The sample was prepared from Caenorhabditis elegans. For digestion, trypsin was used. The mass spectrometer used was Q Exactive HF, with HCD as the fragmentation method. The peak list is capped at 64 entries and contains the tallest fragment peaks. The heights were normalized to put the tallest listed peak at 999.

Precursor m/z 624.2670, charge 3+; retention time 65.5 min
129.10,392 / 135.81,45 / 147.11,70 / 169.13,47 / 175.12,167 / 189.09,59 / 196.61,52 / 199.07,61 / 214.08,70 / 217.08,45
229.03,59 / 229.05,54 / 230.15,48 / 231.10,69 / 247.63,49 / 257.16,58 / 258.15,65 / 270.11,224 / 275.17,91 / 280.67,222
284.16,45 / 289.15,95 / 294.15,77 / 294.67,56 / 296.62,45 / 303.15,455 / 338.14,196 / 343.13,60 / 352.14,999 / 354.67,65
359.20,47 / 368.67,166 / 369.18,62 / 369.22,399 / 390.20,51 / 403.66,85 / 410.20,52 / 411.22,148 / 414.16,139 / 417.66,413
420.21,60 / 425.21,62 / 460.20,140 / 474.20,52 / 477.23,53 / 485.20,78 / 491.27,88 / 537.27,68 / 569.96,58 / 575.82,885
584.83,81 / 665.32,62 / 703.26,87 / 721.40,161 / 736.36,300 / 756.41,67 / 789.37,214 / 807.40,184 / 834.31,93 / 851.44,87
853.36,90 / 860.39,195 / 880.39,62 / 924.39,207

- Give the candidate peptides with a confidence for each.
  RGS[+79.9663]HGQMIATEAEEM[+15.9949]K
Confidence: 99%
Other possibilities: -

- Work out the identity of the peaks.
  y1-H2O at 129.10, y1 at 147.11, y2-CH4SO at 230.15, y2 at 294.15, b6-H3PO4^2+ at 303.15, b6-H2O^2+ at 343.13, b6^2+ at 352.14, b7-H3PO4^2+ at 368.67, b7^2+ at 417.66, b4-H3PO4 at 420.21, b8-H3PO4^2+ at 425.21, b8^2+ at 474.20, b5-H3PO4 at 477.23, b6 at 703.26, y7-CH4SO at 789.37, b7 at 834.31, y7 at 853.36, y8 at 924.39

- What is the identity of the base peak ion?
  What appears at m/z 352.14 is b6^2+, namely the first 6 residues (RGSHGQ), charge 2+.

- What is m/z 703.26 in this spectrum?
  That peak, m/z 703.26, is b6: the first 6 residues (RGSHGQ), charge 1+.

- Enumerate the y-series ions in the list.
  y1, y2, y7 and y8.